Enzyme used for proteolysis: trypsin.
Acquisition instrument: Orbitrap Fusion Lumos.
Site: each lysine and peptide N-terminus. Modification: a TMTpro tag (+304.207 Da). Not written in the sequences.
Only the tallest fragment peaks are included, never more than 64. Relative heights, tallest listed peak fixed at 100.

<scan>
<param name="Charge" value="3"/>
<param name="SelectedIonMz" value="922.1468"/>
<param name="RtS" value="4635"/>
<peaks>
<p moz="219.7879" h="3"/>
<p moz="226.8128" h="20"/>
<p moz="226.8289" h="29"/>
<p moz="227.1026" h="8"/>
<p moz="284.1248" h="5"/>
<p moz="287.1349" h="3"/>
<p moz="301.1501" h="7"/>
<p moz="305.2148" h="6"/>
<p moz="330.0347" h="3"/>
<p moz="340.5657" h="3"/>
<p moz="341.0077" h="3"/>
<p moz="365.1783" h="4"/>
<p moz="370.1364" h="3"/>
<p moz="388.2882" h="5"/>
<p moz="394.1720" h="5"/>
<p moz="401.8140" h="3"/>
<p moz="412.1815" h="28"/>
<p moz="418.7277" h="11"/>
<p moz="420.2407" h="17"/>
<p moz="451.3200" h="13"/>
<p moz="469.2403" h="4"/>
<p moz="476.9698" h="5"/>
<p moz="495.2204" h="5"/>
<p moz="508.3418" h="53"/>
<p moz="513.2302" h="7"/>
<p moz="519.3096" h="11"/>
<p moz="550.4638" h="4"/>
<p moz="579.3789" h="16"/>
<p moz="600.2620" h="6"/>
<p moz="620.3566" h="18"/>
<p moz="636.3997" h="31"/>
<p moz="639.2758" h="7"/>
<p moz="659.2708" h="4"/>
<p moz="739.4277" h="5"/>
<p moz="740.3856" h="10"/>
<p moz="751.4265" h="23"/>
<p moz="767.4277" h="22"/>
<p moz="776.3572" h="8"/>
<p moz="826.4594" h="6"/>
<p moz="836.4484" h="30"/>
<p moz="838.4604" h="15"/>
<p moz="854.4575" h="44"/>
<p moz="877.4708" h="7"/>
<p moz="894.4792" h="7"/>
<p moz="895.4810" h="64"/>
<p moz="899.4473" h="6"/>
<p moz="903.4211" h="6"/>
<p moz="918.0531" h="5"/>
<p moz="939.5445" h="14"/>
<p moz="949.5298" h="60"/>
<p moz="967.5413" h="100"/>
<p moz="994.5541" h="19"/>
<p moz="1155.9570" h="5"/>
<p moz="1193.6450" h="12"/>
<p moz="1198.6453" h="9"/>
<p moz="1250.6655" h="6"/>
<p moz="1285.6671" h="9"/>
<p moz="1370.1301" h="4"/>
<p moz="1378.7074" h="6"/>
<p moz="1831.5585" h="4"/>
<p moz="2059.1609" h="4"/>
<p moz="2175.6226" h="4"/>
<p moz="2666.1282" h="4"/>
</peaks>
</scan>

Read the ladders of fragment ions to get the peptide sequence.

The uncharged mass of the precursor at m/z 922.1468 (3+) is 2763.419 Da.

The y ladder begins at 19.018 (water plus a proton) and is read from the C-terminus:
y1 451.3200: +432.3022 = K(+304.21)
y2 508.3418: +57.0218 = G
y3 579.3789: +71.0371 = A
y4 636.3997: +57.0208 = G
y5 751.4265: +115.0268 = a gap consistent with D
y6 838.4604: +87.0339 = S
y7 895.4810: +57.0206 = G
y8 994.5541: +99.0731 = V
y10 1198.6453: +204.0912 = tentatively F + G, order unknown
y11 1285.6671: +87.0218 = S
MH+ minus the last y ion: 1478.76 = a gap (residues unknown)

Reading from the N-terminal end, the b series starts at a proton (1.007):
b1 420.2407: +419.2334 = D with the terminal +304.21
b2 519.3096: +99.0689 = V
b3 620.3566: +101.0470 = T
b4 767.4277: +147.0711 = F
b5 854.4575: +87.0298 = S
b6 967.5413: +113.0838 = L/I
b8 1193.6450: +226.1037 = tentatively E + P, order unknown
b9 1250.6655: +57.0205 = G
b10 1378.7074: +128.0419 = Q

Given the precursor mass, the b ion at 1378.7074 and the y ion at 1285.6671 break bonds that are 101.06 apart: T

These singly charged ions give only part of the sequence: DVTFSL[gap 226.1037]GQTS[gap 204.0912]VGS[gap 115.0268]GAGK. Read L as L or I.

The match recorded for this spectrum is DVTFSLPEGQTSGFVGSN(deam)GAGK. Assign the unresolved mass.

226.1037: PE, 226.095 by calculation
204.0912: GF, 204.090 by calculation
115.0268: N(deam), 115.027 by calculation
Whole peptide: calculated 2763.421 Da, measured 2763.419.

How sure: confident
Explained peaks:
227.1026 int. PE
284.1248 int. PEG
287.1349 int. GQT
305.2148 whole tag
412.1815 int. PEGQ
420.2407 b1+
451.3200 y1+
508.3418 y2+
513.2302 int. PEGQT
519.3096 b2+
579.3789 y3+
600.2620 int. PEGQTS
620.3566 b3+
636.3997 y4+
739.4277 a4+
751.4265 y5+
767.4277 b4+
826.4594 a5+
836.4484 b5-H2O+
838.4604 y6+
854.4575 b5+
877.4708 y7-H2O+
895.4810 y7+
899.4473 y16++
939.5445 a6+
949.5298 b6-H2O+
967.5413 b6+
994.5541 y8+
1193.6450 b8+
1198.6453 y10+
1250.6655 b9+
1285.6671 y11+
1378.7074 b10+